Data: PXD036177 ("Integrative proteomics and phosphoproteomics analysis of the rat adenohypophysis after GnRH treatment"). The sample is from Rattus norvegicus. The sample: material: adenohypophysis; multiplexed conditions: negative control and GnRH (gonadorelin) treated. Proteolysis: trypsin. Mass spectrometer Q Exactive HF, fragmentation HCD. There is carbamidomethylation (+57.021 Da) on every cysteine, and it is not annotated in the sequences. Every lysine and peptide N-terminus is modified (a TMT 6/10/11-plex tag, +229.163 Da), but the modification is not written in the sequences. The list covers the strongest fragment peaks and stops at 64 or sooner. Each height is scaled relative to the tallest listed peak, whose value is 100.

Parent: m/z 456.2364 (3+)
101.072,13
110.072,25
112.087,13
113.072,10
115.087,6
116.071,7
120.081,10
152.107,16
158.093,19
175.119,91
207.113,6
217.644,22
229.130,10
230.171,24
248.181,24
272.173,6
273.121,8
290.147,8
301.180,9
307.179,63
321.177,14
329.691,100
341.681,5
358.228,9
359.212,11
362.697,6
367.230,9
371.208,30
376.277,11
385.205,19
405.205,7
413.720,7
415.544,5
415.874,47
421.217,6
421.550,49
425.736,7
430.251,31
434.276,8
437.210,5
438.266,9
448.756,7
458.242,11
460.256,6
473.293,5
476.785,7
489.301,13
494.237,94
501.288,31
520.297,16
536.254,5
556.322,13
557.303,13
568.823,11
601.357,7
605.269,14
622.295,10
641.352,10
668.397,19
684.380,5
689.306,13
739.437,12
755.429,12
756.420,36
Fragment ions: immonium Q at 101.072; immonium R-NH3 at 112.087; y1-NH3 at 158.093; y1 at 175.119; tag ion at 230.171; y2 at 272.173; b1 at 359.212; b2 at 430.251; b4 at 641.352
Hits:
* EAPNQDPGGPR | 90%
PTMs: only the fixed ones
Monoisotopic mass: 1365.6840 Da
Intensity explained: 19%
Backbone bonds with an ion: 5 of 10
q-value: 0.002
From protein: tRNA-dihydrouridine(20) synthase [NAD(P)+]-like (Dus2, A6IYV4)
Neutral mass: 1365.687 Da